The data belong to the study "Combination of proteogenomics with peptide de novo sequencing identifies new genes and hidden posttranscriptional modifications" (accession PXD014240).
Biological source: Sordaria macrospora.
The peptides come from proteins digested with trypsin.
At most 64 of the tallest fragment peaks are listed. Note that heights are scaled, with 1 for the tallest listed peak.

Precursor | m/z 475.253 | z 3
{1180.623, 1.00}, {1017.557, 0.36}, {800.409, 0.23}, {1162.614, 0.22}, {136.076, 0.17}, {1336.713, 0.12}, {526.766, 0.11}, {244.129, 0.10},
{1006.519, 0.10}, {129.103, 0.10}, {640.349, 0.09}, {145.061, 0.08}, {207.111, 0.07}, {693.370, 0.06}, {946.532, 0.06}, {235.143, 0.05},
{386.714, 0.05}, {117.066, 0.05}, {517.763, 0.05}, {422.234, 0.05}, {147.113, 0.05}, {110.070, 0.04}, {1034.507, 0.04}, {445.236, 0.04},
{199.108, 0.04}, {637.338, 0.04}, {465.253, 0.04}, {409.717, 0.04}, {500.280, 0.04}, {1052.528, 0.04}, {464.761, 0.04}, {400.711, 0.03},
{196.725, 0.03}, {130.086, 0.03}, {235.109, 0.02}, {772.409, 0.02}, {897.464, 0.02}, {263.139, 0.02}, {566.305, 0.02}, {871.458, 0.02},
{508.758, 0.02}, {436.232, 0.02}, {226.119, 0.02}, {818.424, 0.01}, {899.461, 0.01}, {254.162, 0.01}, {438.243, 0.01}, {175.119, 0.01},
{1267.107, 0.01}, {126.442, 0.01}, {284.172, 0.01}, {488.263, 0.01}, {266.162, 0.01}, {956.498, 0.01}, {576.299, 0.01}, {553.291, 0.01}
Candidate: SGVYAPRPSAGPHK (confidence 99%)
Modifications: none
Calculated monoisotopic mass: 1422.7368 Da
Explained intensity: 72%
Bond coverage: 8 of 13
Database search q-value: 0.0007
Organism: Sordaria macrospora
Peak assignments:
{1180.623, 1.00} = y11, {1017.557, 0.36} = y10, {800.409, 0.23} = n/a, {1162.614, 0.22} = y11-H2O, {136.076, 0.17} = imm Y, {1336.713, 0.12} = y13, {526.766, 0.11} = n/a, {244.129, 0.10} = b3,
{1006.519, 0.10} = n/a, {129.103, 0.10} = y1-H2O, {640.349, 0.09} = y12²⁺, {145.061, 0.08} = b2, {207.111, 0.07} = YA-CO internal, {693.370, 0.06} = y7, {946.532, 0.06} = n/a, {235.143, 0.05} = VY-CO internal,
{386.714, 0.05} = n/a, {117.066, 0.05} = a2, {517.763, 0.05} = n/a, {422.234, 0.05} = n/a, {147.113, 0.05} = y1, {110.070, 0.04} = imm H, {1034.507, 0.04} = n/a, {445.236, 0.04} = n/a,
{199.108, 0.04} = n/a, {637.338, 0.04} = n/a, {465.253, 0.04} = y9-NH3²⁺, {409.717, 0.04} = n/a, {500.280, 0.04} = y10-H2O²⁺, {1052.528, 0.04} = n/a, {464.761, 0.04} = y9-H2O²⁺, {400.711, 0.03} = n/a,
{196.725, 0.03} = n/a, {130.086, 0.03} = y1-NH3, {235.109, 0.02} = YA internal, {772.409, 0.02} = n/a, {897.464, 0.02} = b9-H2O, {263.139, 0.02} = VY internal, {566.305, 0.02} = PRPSAG internal, {871.458, 0.02} = n/a,
{508.758, 0.02} = n/a, {436.232, 0.02} = n/a, {226.119, 0.02} = b3-H2O, {818.424, 0.01} = n/a, {899.461, 0.01} = n/a, {254.162, 0.01} = PR internal, {438.243, 0.01} = y4, {175.119, 0.01} = n/a,
{1267.107, 0.01} = n/a, {126.442, 0.01} = n/a, {284.172, 0.01} = y2, {488.263, 0.01} = YAPR internal, {266.162, 0.01} = y2-H2O, {956.498, 0.01} = n/a, {576.299, 0.01} = n/a, {553.291, 0.01} = n/a